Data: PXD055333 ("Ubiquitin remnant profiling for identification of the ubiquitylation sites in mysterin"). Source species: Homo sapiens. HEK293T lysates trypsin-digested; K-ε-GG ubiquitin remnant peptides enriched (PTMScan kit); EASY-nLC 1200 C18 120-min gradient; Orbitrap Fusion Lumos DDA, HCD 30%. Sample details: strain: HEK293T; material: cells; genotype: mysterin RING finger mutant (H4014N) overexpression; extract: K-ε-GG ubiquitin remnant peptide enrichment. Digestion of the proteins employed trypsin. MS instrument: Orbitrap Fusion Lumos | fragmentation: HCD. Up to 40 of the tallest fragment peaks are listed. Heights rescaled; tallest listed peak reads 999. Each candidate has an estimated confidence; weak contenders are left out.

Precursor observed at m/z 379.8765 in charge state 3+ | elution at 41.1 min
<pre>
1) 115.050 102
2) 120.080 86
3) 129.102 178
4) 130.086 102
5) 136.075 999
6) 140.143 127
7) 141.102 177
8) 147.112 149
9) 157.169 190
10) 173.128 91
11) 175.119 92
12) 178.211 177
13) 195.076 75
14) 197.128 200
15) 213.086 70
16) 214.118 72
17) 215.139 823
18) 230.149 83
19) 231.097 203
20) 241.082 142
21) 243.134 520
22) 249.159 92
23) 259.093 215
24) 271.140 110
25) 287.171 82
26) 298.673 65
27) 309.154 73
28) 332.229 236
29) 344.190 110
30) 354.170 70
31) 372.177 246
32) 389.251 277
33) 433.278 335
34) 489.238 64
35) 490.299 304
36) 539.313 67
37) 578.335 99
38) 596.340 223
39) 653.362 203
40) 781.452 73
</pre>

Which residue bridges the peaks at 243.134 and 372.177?
Taking the difference yields 129.043, in agreement with glutamate (E), residue mass 129.043.

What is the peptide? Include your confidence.
LEELYTK[GG]K 0.99

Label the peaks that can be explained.
imm. Y 136.08 | a2 215.14 | b2 243.13 | y3 490.30 | y2 389.25 | b3 372.18 | internal EE 259.09 | internal EE-CO 231.10 | y4 653.36 | y1-H2O 129.10 | y1 147.11 | internal EE-H2O 241.08 | y1-NH3 130.09 | b3-H2O 354.17

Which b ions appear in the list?
b2 and b3.

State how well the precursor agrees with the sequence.
-0.1 ppm, based on a calculated m/z of 379.8765.

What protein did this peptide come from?
26S proteasome non-ATPase regulatory subunit 13 (PSMD13, Q9UNM6), residues 25 to 32.